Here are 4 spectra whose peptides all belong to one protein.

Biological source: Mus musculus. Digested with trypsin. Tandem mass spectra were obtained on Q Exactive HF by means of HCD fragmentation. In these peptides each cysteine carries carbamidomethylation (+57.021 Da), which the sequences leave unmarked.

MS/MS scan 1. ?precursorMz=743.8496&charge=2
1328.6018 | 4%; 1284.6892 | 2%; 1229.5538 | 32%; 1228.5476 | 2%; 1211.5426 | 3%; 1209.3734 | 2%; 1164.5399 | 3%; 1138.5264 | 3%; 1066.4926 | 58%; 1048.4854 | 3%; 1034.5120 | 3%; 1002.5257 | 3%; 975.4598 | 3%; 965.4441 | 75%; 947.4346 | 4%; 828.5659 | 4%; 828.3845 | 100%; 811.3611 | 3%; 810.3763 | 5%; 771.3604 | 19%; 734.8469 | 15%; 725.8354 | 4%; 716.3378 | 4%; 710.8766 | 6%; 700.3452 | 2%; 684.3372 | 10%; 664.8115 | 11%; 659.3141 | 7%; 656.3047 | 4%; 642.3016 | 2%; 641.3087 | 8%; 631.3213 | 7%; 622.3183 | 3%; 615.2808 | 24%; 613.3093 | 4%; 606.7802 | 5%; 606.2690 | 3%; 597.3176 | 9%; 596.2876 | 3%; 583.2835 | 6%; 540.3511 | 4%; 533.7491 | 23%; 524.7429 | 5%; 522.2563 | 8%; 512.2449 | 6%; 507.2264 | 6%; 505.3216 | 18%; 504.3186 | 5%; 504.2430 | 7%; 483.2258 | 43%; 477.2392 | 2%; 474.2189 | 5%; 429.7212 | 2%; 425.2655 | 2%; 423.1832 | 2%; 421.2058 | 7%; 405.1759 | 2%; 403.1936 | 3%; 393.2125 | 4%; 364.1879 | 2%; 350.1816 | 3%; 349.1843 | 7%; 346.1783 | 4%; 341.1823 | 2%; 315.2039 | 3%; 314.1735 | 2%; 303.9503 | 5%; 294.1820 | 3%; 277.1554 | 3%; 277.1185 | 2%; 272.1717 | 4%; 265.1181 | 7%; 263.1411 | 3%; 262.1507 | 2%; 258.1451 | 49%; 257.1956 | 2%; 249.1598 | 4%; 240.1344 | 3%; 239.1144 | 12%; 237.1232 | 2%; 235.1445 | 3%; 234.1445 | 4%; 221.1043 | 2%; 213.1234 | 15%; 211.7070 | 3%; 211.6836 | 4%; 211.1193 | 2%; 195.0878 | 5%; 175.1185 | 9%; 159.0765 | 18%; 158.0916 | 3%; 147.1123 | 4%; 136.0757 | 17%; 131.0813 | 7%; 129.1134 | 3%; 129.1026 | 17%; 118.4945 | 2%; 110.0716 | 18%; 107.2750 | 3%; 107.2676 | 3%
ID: SAVYTHGSTAYSSR (high)
Assigned peaks:
m/z 110.0716: immonium H
m/z 129.1134: immonium R
m/z 131.0813: a2
m/z 136.0757: immonium Y
m/z 158.0916: y1-NH3
m/z 159.0765: b2
m/z 175.1185: y1
m/z 195.0878: int(HG)
m/z 211.1193: int(TH-CO)
m/z 221.1043: int(TH-H2O)
m/z 235.1445: int(VY-CO)
m/z 237.1232: int(YT-CO)
m/z 239.1144: int(TH)
m/z 240.1344: b3-H2O
m/z 258.1451: b3
m/z 262.1507: y2
m/z 263.1411: int(VY)
m/z 265.1181: int(YT)
m/z 346.1783: int(VYT-H2O)
m/z 349.1843: y3
m/z 364.1879: int(VYT)
m/z 393.2125: a4
m/z 403.1936: b4-H2O
m/z 421.2058: b4
m/z 474.2189: y9-H2O²⁺
m/z 483.2258: y9²⁺
m/z 504.2430: b5-H2O
m/z 512.2449: y4
m/z 522.2563: b5
m/z 524.7429: y10-H2O²⁺
m/z 533.7491: y10²⁺
m/z 583.2835: y5
m/z 615.2808: y11²⁺
m/z 631.3213: a6
m/z 641.3087: b6-H2O
m/z 656.3047: y12-NH3²⁺
m/z 659.3141: b6
m/z 664.8115: y12²⁺
m/z 684.3372: y6
m/z 716.3378: b7
m/z 734.8469: p-H2O²⁺
m/z 771.3604: y7
m/z 810.3763: y8-H2O
m/z 811.3611: y8-NH3
m/z 828.3845: y8
m/z 947.4346: y9-H2O
m/z 965.4441: y9
m/z 975.4598: b10
m/z 1048.4854: y10-H2O
m/z 1066.4926: y10
m/z 1138.5264: b11
m/z 1211.5426: y11-H2O
m/z 1229.5538: y11

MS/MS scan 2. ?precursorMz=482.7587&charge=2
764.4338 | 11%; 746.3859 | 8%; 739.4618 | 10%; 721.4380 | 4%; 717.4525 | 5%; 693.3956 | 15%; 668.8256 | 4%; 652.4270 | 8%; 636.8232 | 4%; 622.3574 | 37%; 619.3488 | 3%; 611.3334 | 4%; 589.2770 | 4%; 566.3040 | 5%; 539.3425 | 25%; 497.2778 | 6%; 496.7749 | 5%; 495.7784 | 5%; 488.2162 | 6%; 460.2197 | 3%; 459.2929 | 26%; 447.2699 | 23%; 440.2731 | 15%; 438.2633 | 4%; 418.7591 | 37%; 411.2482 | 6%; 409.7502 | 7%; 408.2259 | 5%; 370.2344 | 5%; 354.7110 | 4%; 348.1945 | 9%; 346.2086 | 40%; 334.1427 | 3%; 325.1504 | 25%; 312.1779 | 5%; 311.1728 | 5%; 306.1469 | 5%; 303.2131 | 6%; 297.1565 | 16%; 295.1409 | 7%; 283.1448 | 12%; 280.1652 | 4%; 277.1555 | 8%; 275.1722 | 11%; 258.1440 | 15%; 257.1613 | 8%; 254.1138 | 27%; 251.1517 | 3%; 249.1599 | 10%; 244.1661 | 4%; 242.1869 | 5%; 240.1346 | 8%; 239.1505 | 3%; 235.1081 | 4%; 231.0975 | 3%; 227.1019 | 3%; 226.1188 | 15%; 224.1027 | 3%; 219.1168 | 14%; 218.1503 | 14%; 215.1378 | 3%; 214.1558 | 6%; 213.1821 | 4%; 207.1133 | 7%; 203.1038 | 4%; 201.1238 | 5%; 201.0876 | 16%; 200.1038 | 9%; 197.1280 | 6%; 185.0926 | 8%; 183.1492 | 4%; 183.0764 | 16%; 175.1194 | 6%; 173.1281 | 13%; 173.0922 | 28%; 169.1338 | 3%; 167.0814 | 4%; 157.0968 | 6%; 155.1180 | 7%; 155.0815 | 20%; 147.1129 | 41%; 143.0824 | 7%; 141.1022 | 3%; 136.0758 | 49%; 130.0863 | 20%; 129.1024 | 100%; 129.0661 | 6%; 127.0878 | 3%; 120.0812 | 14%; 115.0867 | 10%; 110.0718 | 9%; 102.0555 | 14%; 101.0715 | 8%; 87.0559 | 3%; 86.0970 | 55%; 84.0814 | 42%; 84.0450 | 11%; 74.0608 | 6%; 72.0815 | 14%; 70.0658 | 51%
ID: EAAAYIAQK (high)
Assigned peaks:
m/z 84.0450: immonium E-H2O
m/z 84.0814: immonium K-NH3
m/z 86.0970: immonium L/I
m/z 101.0715: immonium Q
m/z 102.0555: a1
m/z 129.1024: y1-H2O
m/z 130.0863: y1-NH3
m/z 136.0758: immonium Y
m/z 147.1129: y1
m/z 173.0922: a2
m/z 183.0764: b2-H2O
m/z 201.0876: b2
m/z 254.1138: b3-H2O
m/z 257.1613: y2-H2O
m/z 258.1440: y2-NH3
m/z 275.1722: y2
m/z 306.1469: int(AAY)
m/z 325.1504: b4-H2O
m/z 346.2086: y3
m/z 348.1945: int(AYI)
m/z 459.2929: y4
m/z 488.2162: b5-H2O
m/z 622.3574: y5
m/z 693.3956: y6
m/z 764.4338: y7

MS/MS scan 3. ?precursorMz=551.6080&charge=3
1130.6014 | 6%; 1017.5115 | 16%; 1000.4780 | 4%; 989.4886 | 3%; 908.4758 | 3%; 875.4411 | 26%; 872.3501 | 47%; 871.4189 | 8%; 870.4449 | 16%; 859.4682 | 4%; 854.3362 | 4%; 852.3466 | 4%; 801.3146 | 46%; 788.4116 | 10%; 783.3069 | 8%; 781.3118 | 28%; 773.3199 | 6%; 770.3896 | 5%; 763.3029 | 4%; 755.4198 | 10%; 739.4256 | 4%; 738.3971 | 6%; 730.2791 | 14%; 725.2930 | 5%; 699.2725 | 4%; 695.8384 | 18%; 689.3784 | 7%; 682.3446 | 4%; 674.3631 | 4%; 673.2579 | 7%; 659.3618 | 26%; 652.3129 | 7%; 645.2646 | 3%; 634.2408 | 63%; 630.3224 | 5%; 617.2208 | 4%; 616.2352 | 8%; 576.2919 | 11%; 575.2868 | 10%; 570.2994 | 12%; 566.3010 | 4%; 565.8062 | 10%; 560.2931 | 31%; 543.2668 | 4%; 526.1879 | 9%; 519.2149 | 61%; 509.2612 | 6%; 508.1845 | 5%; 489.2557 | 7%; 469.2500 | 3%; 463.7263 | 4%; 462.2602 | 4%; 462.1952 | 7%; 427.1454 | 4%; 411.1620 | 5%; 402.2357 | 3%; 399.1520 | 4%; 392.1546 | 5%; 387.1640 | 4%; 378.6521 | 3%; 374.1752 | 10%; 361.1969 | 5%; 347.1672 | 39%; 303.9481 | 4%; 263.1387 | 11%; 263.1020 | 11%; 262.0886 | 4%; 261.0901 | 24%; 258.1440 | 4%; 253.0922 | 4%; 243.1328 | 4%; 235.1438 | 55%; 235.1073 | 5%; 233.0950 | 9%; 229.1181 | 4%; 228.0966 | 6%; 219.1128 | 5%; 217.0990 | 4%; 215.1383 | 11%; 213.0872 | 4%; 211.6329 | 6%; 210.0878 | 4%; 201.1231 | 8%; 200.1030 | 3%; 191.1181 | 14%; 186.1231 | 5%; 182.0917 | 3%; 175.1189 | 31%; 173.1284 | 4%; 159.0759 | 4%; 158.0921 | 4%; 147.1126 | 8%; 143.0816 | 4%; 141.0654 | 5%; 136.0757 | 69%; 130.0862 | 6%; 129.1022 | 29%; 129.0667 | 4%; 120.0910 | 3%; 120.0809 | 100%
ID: YVMELFDGKTGHQK (high)
Assigned peaks:
m/z 120.0809: immonium F
m/z 129.1022: y1-H2O
m/z 130.0862: y1-NH3
m/z 136.0757: immonium Y
m/z 147.1126: y1
m/z 235.1438: a2
m/z 258.1440: y2-NH3
m/z 263.1387: b2
m/z 374.1752: int(MEL)
m/z 469.2500: y4
m/z 509.2612: y9²⁺
m/z 565.8062: y10²⁺
m/z 570.2994: y5
m/z 630.3224: y11²⁺
m/z 695.8384: y12²⁺
m/z 738.3971: y7-NH3
m/z 755.4198: y7
m/z 870.4449: y8
m/z 1000.4780: y9-NH3
m/z 1017.5115: y9
m/z 1130.6014: y10
Further peaks fit a co-eluting peptide: SGEHDFGAAFDGDGDR (3+), giving y1 175.1189, y3 347.1672, b4 411.1620, y4 462.1952, y5 519.2149, b5 526.1879, y6 634.2408, b6 673.2579, b7 730.2791, y7 781.3118, b8 801.3146, y8 852.3466, b9 872.3501

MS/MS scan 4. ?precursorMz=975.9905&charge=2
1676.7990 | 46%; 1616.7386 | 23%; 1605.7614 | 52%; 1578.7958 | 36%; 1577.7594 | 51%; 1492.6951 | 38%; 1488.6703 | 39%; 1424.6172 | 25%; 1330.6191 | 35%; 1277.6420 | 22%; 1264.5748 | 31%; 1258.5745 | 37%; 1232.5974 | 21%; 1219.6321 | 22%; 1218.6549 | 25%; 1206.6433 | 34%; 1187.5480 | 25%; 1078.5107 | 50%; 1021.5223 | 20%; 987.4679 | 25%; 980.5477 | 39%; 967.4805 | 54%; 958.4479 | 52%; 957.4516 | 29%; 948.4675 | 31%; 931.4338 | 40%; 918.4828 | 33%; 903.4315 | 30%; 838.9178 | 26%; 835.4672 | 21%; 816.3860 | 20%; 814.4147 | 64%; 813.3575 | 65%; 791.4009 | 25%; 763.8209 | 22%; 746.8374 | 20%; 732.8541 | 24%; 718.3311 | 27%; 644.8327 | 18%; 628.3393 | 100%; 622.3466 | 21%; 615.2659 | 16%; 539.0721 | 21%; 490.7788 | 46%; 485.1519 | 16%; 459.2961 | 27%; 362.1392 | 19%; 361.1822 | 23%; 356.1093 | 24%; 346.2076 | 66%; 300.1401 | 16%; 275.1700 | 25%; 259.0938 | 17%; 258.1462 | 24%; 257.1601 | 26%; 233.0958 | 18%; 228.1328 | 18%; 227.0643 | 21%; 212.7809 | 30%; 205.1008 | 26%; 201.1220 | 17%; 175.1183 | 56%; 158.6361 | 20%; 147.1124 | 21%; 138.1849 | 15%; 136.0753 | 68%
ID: DSEEERIKEAAAYIAQK (high)
Assigned peaks:
m/z 136.0753: immonium Y
m/z 147.1124: y1
m/z 257.1601: y2-H2O
m/z 258.1462: y2-NH3
m/z 275.1700: y2
m/z 346.2076: y3
m/z 459.2961: y4
m/z 622.3466: y5
m/z 746.8374: b13²⁺
m/z 835.4672: y8
m/z 838.9178: b15²⁺
m/z 918.4828: y16²⁺
m/z 967.4805: p-NH3²⁺
m/z 987.4679: b8
m/z 1187.5480: b10
m/z 1258.5745: b11
m/z 1492.6951: b13
m/z 1605.7614: b14
m/z 1676.7990: b15

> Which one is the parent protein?
Myomesin-1 (Myom1, Q62234).